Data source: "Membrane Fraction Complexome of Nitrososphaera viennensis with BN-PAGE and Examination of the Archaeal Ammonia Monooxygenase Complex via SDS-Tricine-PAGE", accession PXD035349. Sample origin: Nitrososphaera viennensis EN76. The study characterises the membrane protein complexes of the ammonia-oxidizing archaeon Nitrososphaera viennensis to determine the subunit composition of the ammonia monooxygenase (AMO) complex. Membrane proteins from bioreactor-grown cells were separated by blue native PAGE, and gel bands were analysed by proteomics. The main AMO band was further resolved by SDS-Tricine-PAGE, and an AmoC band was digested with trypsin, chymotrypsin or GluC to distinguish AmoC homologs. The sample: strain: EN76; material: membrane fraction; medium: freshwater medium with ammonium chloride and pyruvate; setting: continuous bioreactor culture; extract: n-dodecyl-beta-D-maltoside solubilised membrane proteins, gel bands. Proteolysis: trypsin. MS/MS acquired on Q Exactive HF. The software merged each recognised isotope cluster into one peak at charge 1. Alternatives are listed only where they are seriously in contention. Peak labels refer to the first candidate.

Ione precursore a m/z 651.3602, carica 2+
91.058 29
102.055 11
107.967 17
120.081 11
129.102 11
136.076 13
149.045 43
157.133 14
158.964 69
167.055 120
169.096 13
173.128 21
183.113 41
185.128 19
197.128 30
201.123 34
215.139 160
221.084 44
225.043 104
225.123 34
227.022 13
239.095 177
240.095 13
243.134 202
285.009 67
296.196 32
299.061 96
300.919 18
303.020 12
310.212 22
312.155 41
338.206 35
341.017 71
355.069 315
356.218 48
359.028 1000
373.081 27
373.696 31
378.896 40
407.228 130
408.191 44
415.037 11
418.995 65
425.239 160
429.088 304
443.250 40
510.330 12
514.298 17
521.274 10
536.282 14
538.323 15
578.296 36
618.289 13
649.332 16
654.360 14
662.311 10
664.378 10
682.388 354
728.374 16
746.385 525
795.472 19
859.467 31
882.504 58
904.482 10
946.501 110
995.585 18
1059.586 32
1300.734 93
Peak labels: 408.191 = y4, 521.274 = y5 +I, 578.296 = y6 +G, 649.332 = y7 +A, 746.385 = y8 +P, 373.696 = y8(2+), 859.467 = y9 +I, 946.501 = y10 +S, 1059.586 = y11 +I, 243.134 = b2 +EL, 356.218 = b3 +I, 443.250 = b4 +S, 129.102 = y1-H2O, 514.298 = y6-CH4SO, 682.388 = y8-CH4SO, 795.472 = y9-CH4SO, 882.504 = y10-CH4SO, 995.585 = y11-CH4SO, 225.123 = b2-H2O, 338.206 = b3-H2O, 425.239 = b4-H2O, 538.323 = b5-H2O, 102.055 = a1, 215.139 = a2
Suggested sequence: ELISIPAGIGGM[+15.9949]K
Posterior probability: 99%
Calculated monoisotopic mass: 1300.7061 Da | Precursor error: -0.2 ppm | Bond coverage: 8 of 12 | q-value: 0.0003 | Precursor neutral mass: 1300.706 Da | Order not shown by the fragments: E1-L2, G10-K13